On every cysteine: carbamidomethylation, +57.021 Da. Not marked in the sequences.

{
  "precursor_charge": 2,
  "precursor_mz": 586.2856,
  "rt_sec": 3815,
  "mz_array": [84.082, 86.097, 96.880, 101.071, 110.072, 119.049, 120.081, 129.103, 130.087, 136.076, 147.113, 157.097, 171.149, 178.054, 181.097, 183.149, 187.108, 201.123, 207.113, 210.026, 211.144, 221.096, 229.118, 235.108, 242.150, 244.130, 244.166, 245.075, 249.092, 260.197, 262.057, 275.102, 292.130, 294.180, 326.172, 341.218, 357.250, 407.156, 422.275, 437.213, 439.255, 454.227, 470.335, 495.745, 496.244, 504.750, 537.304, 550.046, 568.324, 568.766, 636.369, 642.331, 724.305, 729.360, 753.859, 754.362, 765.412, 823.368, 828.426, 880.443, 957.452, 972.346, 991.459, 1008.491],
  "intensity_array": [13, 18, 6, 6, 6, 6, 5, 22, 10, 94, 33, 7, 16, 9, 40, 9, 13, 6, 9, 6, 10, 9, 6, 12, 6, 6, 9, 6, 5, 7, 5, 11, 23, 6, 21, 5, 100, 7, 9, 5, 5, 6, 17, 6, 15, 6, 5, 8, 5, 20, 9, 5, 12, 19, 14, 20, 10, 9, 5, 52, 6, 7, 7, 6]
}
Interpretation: YQDEVDKFK
Posterior probability: 0.99
Cleavages seen: 8 of 8
Protein: tRNA pseudouridine synthase 1 (PUS1, Q12211)
Taxon: Saccharomyces cerevisiae
Explained peaks: 84.082 (Imm-K-NH3), 101.071 (Imm-Q), 120.081 (Imm-F), 129.103 (y(1)-H2O), 130.087 (y(1)-NH3), 136.076 (Imm-Y), 147.113 (y(1)), 275.102 (b(2)-NH3), 292.130 (b(2)), 294.180 (y(2)), 407.156 (b(3)), 422.275 (y(3)), 495.745 (y(8)-H2O++), 496.244 (y(8)-NH3++), 504.750 (y(8)++), 537.304 (y(4)), 636.369 (y(5)), 765.412 (y(6)), 880.443 (y(7)), 991.459 (y(8)-NH3), 1008.491 (y(8))

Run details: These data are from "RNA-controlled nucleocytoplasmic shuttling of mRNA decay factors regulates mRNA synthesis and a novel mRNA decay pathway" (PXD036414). Sample: Saccharomyces cerevisiae. Experimental condition: treatment: anti-FLAG pull-down (bait Xrn1-FLAG); extract: SDS-PAGE in-gel tryptic digest. Digestion enzyme: trypsin. Acquisition details: instrument Q Exactive, fragmentation HCD.